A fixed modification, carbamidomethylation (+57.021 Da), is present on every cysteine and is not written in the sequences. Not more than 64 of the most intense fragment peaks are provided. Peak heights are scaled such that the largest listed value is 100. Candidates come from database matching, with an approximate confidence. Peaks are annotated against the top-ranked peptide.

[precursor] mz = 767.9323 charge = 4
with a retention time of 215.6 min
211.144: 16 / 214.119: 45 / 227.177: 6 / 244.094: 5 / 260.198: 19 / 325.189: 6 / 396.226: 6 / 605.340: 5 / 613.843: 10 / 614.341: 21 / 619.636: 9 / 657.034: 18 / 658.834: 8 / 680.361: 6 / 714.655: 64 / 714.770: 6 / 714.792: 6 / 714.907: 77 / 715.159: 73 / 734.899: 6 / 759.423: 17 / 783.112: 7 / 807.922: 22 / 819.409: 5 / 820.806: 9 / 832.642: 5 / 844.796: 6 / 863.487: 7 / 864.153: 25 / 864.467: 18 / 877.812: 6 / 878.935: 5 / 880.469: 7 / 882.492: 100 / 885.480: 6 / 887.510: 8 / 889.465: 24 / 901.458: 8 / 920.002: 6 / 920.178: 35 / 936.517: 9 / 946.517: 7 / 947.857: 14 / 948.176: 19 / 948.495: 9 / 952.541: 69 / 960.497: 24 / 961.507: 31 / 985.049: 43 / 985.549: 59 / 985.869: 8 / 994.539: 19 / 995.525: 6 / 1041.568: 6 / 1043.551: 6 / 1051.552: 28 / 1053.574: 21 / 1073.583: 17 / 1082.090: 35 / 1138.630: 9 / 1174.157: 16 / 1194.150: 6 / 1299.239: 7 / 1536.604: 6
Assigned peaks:
* 260.198 = y2+ +LK
* 936.517 = y17++
* 985.049 = y18++ +P
* 657.034 = y18+++
* 1053.574 = y19++ +H
* 1082.090 = y20++ +G
* 1138.630 = y21++ +L
* 759.423 = y21+++
* 1174.157 = y22++ +A
* 783.112 = y22+++
* 820.806 = y23+++ +I
* 863.487 = y25+++ +GA
* 882.492 = y26+++ +G
* 920.178 = y27+++ +L
* 952.541 = y28+++ +P
* 714.655 = y28++++
* 214.119 = b2+ +VN
* 1073.583 = y20-NH3++
* 948.495 = b20-NH3++
* 211.144 = internal PL
* 227.177 = internal LL
* 244.094 = internal NE
* 325.189 = internal NPL
* 396.226 = internal PLGGA
* 714.907 = y28++++ isotope
* 715.159 = y28++++ 2nd isotope
* 985.549 = y18++ isotope
Candidates, best first:
1. VNPLGGAIALGHPLGCTGARQVVTLLNELK: 90%
Backbone bonds with an ion: 12 of 29
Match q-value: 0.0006
Residues the ladder does not order: V1-N2, G6-A7, L14-E28, L29-K30

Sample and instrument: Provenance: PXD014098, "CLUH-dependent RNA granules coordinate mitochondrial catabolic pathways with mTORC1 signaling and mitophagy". The analysed material came from Mus musculus. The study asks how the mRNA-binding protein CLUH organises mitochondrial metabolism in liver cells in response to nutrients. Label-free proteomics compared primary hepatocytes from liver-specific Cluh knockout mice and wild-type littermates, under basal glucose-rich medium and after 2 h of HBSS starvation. Sample conditions: material: primary hepatocytes; genotype: liver-specific Cluh knockout. Proteolysis was carried out with trypsin. Mass spectrometer: Q Exactive. Fragmentation method: HCD.